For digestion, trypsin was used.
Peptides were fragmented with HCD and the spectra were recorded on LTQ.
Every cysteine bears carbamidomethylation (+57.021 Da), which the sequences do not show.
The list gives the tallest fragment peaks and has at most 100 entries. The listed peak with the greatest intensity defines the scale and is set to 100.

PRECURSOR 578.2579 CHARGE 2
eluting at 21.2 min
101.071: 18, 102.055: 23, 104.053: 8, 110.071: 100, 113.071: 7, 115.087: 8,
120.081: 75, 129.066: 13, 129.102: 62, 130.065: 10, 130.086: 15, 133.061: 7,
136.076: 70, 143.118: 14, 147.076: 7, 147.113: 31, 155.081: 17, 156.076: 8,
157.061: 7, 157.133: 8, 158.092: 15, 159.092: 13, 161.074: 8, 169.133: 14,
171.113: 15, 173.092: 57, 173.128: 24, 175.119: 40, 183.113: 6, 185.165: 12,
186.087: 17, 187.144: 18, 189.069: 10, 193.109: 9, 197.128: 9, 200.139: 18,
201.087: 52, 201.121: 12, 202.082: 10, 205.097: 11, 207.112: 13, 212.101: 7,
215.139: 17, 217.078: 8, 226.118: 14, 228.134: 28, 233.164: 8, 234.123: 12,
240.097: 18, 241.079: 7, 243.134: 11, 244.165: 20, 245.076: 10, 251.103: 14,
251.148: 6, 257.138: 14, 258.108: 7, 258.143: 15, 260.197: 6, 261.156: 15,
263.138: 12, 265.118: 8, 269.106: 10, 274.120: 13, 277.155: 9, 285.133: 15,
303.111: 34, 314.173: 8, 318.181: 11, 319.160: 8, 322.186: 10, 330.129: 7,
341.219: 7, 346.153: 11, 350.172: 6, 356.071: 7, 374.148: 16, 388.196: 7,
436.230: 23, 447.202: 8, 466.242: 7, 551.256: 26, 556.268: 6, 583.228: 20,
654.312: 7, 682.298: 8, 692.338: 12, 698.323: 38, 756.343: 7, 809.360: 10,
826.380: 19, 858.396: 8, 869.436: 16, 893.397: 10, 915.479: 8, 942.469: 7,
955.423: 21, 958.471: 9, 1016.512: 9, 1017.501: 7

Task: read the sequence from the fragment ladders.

The precursor's neutral mass is 1154.501 Da, given m/z 578.2579 and charge 2+.

Start at 19.018 (water plus a proton) and follow the y series from the C-terminus:
y1 175.119: +156.101 = R
y2 322.186: +147.067 = F
y3 436.230: +114.044 = N
y4 551.256: +115.026 = D
y5 698.323: +147.067 = F
y6 826.380: +128.057 = Q
y7 955.423: +129.043 = E
Difference between MH+ and the last y ion: 200.09 = possibly A + E

b fragments, read from the N-terminus, starting with one proton (1.007):
b2 201.087: +200.080 = possibly A + E
b3 330.129: +129.042 = E

Reading, N- to C-terminus: [gap 200.080]EQFDNFR (unresolved stretches are given as masses).

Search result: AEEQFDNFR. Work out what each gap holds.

The gap of 200.080 is AE, calculated 200.080.
Whole peptide: calculated 1154.499 Da, measured 1154.501.

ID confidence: firm, 99%
Fragment matches: [(175.119, "y1 +R"), (322.186, "y2 +F"), (436.230, "y3 +N"), (551.256, "y4 +D"), (698.323, "y5 +F"), (826.380, "y6 +Q"), (955.423, "y7 +E"), (201.087, "b2 +AE"), (330.129, "b3 +E"), (158.092, "y1-NH3"), (809.360, "y6-NH3"), (173.092, "a2"), (101.071, "imm. Q"), (102.055, "imm. E"), (120.081, "imm. F")]